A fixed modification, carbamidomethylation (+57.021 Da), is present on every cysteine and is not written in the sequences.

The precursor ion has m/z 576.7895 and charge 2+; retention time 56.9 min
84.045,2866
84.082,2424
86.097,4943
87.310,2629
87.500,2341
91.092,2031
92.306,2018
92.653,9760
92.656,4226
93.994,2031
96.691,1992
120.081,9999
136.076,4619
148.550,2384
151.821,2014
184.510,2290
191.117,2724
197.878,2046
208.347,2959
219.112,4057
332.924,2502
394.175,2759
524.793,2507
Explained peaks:
120.08	immonium F
86.10	immonium L/I
219.11	b2
84.05	immonium E-H2O
394.18	y3
191.12	a2
84.08	immonium K-NH3
Match: FAALENISCK
Est. probability: 0.60
Other candidates: none in contention
Observed mass: 1151.564 Da

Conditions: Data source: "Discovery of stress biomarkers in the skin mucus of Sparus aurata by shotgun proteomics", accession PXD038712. The biological source of the sample is Sparus aurata. Conditions of this sample: material: skin mucus; treatment: hypoxia. The proteins had been digested by trypsin. MS instrument: Q Exactive.